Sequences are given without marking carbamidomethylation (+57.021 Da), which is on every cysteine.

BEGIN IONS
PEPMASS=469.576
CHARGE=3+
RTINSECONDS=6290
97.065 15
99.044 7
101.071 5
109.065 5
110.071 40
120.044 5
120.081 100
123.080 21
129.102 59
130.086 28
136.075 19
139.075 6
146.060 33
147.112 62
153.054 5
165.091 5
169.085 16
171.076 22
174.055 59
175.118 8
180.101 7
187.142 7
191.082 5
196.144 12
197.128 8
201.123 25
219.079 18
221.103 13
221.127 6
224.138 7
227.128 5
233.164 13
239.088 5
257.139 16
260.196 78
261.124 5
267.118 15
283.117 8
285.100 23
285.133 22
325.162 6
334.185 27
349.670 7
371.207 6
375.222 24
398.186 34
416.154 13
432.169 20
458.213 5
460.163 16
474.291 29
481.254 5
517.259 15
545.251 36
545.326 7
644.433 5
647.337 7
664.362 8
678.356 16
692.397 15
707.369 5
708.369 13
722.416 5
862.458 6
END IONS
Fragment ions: 120.081 is imm(F), 260.196 is y2, 147.112 is y1, 129.102 is y1-H2O, 110.071 is imm(H), 545.251 is b4, 398.186 is b3, 474.291 is y4, 130.086 is y1-NH3, 334.185 is b3-CH4SO, 375.222 is y3, 285.100 is M(+15.99)H internal, 285.133 is HF internal, 432.169 is M(+15.99)HF internal, 257.139 is HF-CO internal, 517.259 is a4, 664.362 is y5, 197.128 is b2-CH4SO, 647.337 is y5-NH3, 862.458 is y7, 481.254 is b4-CH4SO, 261.124 is b2, 458.213 is b7-H2O(2+)
Possible peptides:
1. IM(+15.99)HFPTW(+3.99)VDLK - 0.90
Mods: oxidation on M2 and oxidation to kynurenine on W7; Elemental formula: C66H99N15O17S; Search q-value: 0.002; Protein match: ATP-dependent RNA helicase DDX1 (Ddx1, Q91VR5); Protein positions: 422-432; Protein's organism: Mus musculus; Measured neutral mass: 1405.706 Da; Order not shown by the fragments: I1-M2, P5-T6

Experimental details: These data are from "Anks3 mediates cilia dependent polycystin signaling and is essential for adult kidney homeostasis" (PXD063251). Origin (species): Mus musculus. Recorded for this sample: strain: Pkd1 flox/flox; Pax8rtTA; TetOCre; material: primary kidney cell culture; extract: anti-Anks3 immunoprecipitate, 75 kDa gel band. Protein digestion was performed with trypsin. Spectra were acquired on Q Exactive Plus.